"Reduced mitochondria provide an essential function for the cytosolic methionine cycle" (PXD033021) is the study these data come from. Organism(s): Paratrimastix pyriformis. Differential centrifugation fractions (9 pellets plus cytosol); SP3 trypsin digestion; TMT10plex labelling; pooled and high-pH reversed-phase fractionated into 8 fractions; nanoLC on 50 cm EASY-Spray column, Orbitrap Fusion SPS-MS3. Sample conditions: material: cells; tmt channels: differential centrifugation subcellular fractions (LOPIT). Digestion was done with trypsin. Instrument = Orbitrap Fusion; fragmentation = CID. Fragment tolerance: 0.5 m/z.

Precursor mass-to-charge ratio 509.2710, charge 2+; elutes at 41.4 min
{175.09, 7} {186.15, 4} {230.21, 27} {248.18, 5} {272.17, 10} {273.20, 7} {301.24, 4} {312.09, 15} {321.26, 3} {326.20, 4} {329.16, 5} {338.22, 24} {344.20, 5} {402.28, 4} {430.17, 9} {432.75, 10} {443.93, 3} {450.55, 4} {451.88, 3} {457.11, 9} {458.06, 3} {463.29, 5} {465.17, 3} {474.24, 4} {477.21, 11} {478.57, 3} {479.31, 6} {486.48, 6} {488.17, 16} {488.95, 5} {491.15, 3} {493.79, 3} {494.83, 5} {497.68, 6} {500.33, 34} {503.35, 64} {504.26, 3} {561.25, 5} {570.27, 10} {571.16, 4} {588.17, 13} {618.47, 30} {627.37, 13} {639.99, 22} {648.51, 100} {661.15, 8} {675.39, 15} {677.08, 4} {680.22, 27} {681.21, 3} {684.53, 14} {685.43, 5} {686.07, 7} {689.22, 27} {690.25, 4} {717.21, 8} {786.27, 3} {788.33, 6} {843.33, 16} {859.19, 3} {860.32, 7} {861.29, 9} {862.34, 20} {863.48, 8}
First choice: (+229.16)-AEMGAPGR
Estimated confidence: very strong, 99%
Molecular formula: C39[13C]4H73N12[15N]O13S
Calculated monoisotopic mass: 1016.5276 Da
Error: -0.2 ppm
Share of listed intensity explained: 22%
Backbone bonds with an ion: 6 of 7
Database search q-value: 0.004
From protein: Acetyl-CoA synthetase (PAPYR_1269, A0ABQ8UX06)
Taxon: Paratrimastix pyriformis
Neutral mass: 1016.527 Da
Cleavage: one end was not made by the enzyme
Order not fixed by the main ion series: G4-A5
Interpreted peaks: 175.09 [y1]; 301.24 [b1]; 312.09 [y3-NH3]; 329.16 [y3]; 430.17 [b2]; 457.11 [y5]; 458.06 [y5 M+1]; 500.33 [parent-H2O++]; 561.25 [b3]; 588.17 [y6]; 689.22 [b5]; 690.25 [b5 M+1]; 717.21 [y7]; 786.27 [b6]; 843.33 [b7]